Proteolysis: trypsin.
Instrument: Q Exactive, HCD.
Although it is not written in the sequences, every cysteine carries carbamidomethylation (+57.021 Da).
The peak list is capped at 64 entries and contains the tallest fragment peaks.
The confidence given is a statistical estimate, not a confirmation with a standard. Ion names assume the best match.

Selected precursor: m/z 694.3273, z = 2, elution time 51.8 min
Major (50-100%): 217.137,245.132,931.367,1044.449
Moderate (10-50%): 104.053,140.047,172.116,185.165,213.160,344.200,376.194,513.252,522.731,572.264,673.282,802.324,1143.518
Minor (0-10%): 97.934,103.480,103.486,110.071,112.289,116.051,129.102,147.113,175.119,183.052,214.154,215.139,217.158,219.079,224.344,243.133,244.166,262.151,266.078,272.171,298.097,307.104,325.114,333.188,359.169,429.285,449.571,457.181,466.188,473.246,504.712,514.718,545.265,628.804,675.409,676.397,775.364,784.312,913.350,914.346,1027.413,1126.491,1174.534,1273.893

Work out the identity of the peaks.
175.119,y1+
262.151,y2+
376.194,y3+
513.252,y4+
673.282,y5+
802.324,y6+
931.367,y7+
466.188,y7++
1044.449,y8+
522.731,y8++
1143.518,y9+
572.264,y9++
628.804,y10++
245.132,b2+
344.200,b3+
1126.491,b9+
359.169,y3-NH3+
784.312,y6-H2O+
913.350,y7-H2O+
914.346,y7-NH3+
457.181,y7-H2O++
217.137,a2+
185.165,int(LV-CO)
213.160,int(LV)
215.139,int(IE-CO)
243.133,int(IE)
298.097,int(CH)
104.053,immonium M
110.071,immonium H

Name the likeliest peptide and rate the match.
MLVIEECHNSR (confidence 99%)

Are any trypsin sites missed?
Count: 0.

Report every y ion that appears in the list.
y1, y2, y3, y4, y5, y6, y7, y8, y9 and y10.

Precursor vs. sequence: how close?
The theoretical m/z is 694.3265, which gives an error of +1.2 ppm.